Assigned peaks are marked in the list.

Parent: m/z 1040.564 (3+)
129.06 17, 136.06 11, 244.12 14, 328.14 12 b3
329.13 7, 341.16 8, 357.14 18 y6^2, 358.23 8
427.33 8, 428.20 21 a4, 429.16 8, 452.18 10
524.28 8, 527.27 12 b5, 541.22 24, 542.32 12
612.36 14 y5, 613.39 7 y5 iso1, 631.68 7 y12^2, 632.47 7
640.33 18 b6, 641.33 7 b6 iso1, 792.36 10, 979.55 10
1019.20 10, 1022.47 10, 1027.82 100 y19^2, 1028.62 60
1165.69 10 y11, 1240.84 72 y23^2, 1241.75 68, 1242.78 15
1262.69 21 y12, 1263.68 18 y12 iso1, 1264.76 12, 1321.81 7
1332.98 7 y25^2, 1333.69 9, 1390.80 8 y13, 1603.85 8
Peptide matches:
1. VPMQALPMVVPPQEPDKPPANVATNLPIR | probable, 90%
Modified residues: none | Share of listed intensity explained: 49% | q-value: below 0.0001 | Measured neutral mass: 3118.670 Da | Residues the ladder does not order: V1-M3, P7-V10, P11-D16, P19-A23, N25-R29

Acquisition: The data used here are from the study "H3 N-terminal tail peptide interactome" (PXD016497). The specimen is from Xenopus laevis. The sample: material: egg extract; extract: biotinylated H3.3 N-terminal tail peptide pull-down, streptavidin beads. Digestion protease: trypsin. Mass spectrometer: Orbitrap Fusion. Fragmentation method: HCD. Fragment m/z values are accurate only to about 0.5.